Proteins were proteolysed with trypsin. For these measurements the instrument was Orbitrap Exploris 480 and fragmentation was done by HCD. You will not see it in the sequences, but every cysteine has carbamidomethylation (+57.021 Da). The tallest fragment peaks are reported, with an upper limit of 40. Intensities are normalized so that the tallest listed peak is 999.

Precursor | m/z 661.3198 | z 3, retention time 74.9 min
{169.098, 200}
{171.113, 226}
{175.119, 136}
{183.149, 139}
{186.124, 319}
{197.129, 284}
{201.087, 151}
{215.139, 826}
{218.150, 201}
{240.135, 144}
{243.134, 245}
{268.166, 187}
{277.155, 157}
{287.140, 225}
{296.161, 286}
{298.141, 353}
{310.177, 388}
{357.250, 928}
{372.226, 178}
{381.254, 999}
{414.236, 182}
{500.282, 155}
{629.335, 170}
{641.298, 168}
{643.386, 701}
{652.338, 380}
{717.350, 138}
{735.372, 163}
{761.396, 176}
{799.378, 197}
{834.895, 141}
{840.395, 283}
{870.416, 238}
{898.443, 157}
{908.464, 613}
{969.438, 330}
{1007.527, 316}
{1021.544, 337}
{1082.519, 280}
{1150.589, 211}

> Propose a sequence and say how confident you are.
* ELAAEEEKLEAQMEYAK [firm]

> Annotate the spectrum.
a_2	215.139
y_2	218.150
b_2	243.134
b_3-18	296.161
y_5	641.298
y_13^2+	799.378
y_14^2+	834.895
y_7	840.395
y_15^2+	870.416
y_8	969.438
y_9	1082.519

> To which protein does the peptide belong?
RRM domain-containing protein (692965, A0A8R2HR57), residues 489 to 505; number of other genes with the same peptide: 1.

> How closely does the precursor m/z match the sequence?
Compared with the calculated m/z (661.3190), the error amounts to +1.3 ppm.

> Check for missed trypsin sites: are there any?
1 altogether: after K8.